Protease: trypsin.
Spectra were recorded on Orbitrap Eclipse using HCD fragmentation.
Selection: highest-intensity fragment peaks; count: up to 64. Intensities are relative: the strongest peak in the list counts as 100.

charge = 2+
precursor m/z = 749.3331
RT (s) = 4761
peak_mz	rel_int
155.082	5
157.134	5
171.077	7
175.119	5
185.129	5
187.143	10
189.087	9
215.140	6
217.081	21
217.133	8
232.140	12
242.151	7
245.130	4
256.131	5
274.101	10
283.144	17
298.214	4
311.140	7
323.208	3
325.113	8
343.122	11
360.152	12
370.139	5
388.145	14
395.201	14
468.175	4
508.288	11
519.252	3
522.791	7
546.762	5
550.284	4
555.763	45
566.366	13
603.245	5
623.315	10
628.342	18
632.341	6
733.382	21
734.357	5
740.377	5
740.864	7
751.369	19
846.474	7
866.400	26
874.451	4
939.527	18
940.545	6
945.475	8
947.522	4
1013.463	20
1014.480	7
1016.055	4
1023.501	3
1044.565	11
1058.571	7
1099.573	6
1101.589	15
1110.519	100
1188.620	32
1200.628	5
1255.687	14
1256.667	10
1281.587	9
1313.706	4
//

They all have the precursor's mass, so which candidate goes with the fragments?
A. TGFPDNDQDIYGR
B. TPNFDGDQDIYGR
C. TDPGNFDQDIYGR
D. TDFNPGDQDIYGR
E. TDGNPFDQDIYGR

Candidate E.

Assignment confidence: 0.99
Fragment assignments: y1 175.12; a2 189.09; b2 217.08; PF-CO internal 217.13; y2 232.14; PF internal 245.13; b3 274.10; a4 360.15; b4-H2O 370.14; b4 388.15; y3 395.20; b5-NH3 468.18; y4 508.29; y9-H2O++ 546.76; y9++ 555.76; y5 623.32; y6 751.37; y7 866.40; y8 1013.46; y9 1110.52; y11 1281.59